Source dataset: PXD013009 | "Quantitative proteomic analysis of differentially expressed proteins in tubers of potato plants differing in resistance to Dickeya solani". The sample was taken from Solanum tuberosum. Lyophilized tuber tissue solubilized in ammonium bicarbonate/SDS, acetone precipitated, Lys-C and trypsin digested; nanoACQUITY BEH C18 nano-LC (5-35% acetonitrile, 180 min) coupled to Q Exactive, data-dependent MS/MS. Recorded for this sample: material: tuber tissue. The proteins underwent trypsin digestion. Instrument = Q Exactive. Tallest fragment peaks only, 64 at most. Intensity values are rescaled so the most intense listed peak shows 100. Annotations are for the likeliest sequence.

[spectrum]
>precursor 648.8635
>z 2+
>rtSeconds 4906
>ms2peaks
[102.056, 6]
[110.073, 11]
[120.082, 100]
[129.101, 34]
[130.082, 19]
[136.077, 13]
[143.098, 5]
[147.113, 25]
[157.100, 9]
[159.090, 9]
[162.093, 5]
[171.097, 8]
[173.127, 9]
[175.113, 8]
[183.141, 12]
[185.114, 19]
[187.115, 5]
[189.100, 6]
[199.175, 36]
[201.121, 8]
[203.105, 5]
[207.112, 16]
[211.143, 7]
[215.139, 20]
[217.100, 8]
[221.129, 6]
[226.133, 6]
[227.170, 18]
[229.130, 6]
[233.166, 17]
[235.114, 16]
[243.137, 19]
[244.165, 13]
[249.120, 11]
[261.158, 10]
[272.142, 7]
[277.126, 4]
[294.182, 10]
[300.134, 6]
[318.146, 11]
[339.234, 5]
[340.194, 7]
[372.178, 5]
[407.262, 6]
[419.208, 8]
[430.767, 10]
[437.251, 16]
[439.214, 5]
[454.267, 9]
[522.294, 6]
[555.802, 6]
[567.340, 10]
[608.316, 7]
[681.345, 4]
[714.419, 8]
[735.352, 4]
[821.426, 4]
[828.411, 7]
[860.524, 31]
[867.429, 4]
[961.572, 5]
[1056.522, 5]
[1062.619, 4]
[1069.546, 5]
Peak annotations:
120.082 imm F
129.101 y1-H2O
860.524 y7
147.113 y1
207.112 a2
318.146 b3-H2O
430.767 y7^2
294.182 y2
454.267 internal PIKD
217.100 b2-H2O
714.419 internal PIKDIF
407.262 y3
522.294 y4
961.572 y8
1062.619 y9
Shortlist:
1. FSTTPIKDIFK (99%)
Formula: C62H97N13O17 | Share of listed intensity explained: 38% | Bonds covered: 7 of 10 | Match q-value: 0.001 | Species: Solanum tuberosum